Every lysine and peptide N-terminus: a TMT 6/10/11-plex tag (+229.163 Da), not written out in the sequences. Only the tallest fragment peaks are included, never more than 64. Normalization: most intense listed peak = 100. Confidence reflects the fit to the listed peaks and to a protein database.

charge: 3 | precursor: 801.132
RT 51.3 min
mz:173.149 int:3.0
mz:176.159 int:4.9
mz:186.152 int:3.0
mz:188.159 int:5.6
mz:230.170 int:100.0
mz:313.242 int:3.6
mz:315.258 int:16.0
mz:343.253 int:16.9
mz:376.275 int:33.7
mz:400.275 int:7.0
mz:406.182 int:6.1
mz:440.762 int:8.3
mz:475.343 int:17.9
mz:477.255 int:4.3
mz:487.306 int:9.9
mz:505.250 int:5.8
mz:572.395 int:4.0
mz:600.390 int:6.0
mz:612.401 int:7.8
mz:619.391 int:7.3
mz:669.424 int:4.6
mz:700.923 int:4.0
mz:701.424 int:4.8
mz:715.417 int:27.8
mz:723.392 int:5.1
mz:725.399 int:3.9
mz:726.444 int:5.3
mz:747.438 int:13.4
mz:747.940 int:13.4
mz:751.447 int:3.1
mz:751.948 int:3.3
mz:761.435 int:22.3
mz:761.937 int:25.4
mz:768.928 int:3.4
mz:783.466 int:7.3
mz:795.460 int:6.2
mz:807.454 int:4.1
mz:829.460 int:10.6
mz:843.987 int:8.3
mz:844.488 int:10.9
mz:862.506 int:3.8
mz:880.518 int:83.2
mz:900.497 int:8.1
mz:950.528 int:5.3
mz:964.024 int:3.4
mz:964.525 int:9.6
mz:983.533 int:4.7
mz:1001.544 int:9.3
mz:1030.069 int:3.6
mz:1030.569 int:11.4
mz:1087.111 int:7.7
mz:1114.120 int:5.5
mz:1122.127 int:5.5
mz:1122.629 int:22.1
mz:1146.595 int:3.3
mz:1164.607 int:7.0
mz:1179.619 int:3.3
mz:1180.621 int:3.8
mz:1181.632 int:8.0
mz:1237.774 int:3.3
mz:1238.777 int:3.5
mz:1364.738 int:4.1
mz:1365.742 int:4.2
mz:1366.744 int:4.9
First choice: IGSLDNATYKPGGGHVK
Certainty: very strong, 99%
Calculated mass: 2400.3734 Da
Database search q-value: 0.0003
Protein match: Microtubule-associated protein (tau, Q9VB15)
Protein positions: 538-554
Observed mass: 2400.374 Da
Peak labels:
mz:173.149 int:3.0 [?]
mz:176.159 int:4.9 [?]
mz:186.152 int:3.0 [?]
mz:188.159 int:5.6 [?]
mz:230.170 int:100.0 [tag ion]
mz:313.242 int:3.6 [?]
mz:315.258 int:16.0 [a1]
mz:343.253 int:16.9 [b1]
mz:376.275 int:33.7 [y1]
mz:400.275 int:7.0 [b2]
mz:406.182 int:6.1 [int. PGGGH]
mz:440.762 int:8.3 [y7(2+)]
mz:475.343 int:17.9 [y2]
mz:477.255 int:4.3 [?]
mz:487.306 int:9.9 [b3]
mz:505.250 int:5.8 [int. PGGGHV]
mz:572.395 int:4.0 [a4]
mz:600.390 int:6.0 [b4]
mz:612.401 int:7.8 [y3]
mz:619.391 int:7.3 [y8(2+)]
mz:669.424 int:4.6 [y4]
mz:700.923 int:4.0 [y9(2+)]
mz:701.424 int:4.8 [y9(2+) M+1]
mz:715.417 int:27.8 [b5]
mz:723.392 int:5.1 [?]
mz:725.399 int:3.9 [?]
mz:726.444 int:5.3 [y5]
mz:747.438 int:13.4 [?]
mz:747.940 int:13.4 [?]
mz:751.447 int:3.1 [y10(2+)]
mz:751.948 int:3.3 [y10(2+) M+1]
mz:761.435 int:22.3 [b10(2+)]
mz:761.937 int:25.4 [b10(2+) M+1]
mz:768.928 int:3.4 [?]
mz:783.466 int:7.3 [y6]
mz:795.460 int:6.2 [prec-NH3(3+)]
mz:807.454 int:4.1 [?]
mz:829.460 int:10.6 [b6]
mz:843.987 int:8.3 [y12(2+)]
mz:844.488 int:10.9 [y12(2+) M+1]
mz:862.506 int:3.8 [?]
mz:880.518 int:83.2 [y7]
mz:900.497 int:8.1 [b7]
mz:950.528 int:5.3 [?]
mz:964.024 int:3.4 [b15(2+)]
mz:964.525 int:9.6 [?]
mz:983.533 int:4.7 [b8-H2O]
mz:1001.544 int:9.3 [b8]
mz:1030.069 int:3.6 [y16(2+)]
mz:1030.569 int:11.4 [?]
mz:1087.111 int:7.7 [?]
mz:1114.120 int:5.5 [?]
mz:1122.127 int:5.5 [?]
mz:1122.629 int:22.1 [?]
mz:1146.595 int:3.3 [b9-H2O]
mz:1164.607 int:7.0 [b9]
mz:1179.619 int:3.3 [?]
mz:1180.621 int:3.8 [?]
mz:1181.632 int:8.0 [?]
mz:1237.774 int:3.3 [y8]
mz:1238.777 int:3.5 [y8 M+1]
mz:1364.738 int:4.1 [?]
mz:1365.742 int:4.2 [?]
mz:1366.744 int:4.9 [?]

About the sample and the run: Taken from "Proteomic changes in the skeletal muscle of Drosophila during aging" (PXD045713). Sample species: Drosophila melanogaster. Conditions of this sample: run type: fraction series; strain: w1118; material: thorax (skeletal muscle), male; mixed conditions: age 1 week and 8 weeks; fraction: 3. The proteins were cleaved with trypsin. Recorded with HCD fragmentation (instrument: Orbitrap Fusion).